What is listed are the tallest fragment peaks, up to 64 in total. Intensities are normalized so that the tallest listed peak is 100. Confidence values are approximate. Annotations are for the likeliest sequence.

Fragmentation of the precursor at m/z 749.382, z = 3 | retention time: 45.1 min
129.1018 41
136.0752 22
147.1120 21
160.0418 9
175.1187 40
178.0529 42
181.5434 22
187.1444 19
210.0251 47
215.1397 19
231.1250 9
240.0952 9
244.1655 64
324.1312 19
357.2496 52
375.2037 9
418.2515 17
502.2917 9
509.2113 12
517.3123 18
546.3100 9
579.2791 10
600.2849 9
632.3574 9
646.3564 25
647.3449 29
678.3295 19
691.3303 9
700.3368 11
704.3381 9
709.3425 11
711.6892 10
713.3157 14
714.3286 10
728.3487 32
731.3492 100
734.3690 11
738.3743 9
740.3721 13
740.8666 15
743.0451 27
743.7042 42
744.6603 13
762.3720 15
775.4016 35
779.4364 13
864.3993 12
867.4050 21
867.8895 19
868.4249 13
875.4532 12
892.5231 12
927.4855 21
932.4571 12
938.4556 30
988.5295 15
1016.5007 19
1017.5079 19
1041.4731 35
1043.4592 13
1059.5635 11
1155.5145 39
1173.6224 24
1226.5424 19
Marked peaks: 175.1187 y1 | 517.3123 y4 | 646.3564 y5 | 775.4016 y6 | 938.4556 y7 | 1041.4731 y8 | 1155.5145 y9 | 1226.5424 y10 | 867.4050 y14++ | 1016.5007 y17++ | 711.6892 y18+++ | 215.1397 b2 | 779.4364 b7 | 892.5231 b8 | 546.3100 b10++ | 502.2917 b9-NH3++ | 187.1444 a2 | 244.1655 a3 | 743.7042 precursor-NH3+++ | 136.0752 imm Y
Peptide call: LTGIKHELQANCYEEVKDR, 99%
Mods: none
Formula: C96H156N28O32S
Calculated monoisotopic mass: 2245.1161 Da
Intensity explained: 37%
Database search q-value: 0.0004
From protein: Cofilin-1 (CFL1, P23528)
Neutral mass: 2245.124 Da
Residues the ladder does not order: G3-K5, H6-E7, V16-D18

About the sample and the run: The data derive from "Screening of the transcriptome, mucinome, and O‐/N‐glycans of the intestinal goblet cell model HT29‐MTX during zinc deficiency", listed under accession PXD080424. Organism(s): Homo sapiens. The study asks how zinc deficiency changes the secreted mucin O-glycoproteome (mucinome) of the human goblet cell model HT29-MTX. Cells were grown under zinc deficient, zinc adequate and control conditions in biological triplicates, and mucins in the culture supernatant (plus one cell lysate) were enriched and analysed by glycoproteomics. Digestion: trypsin. Recorded with HCD fragmentation (instrument: Orbitrap Eclipse).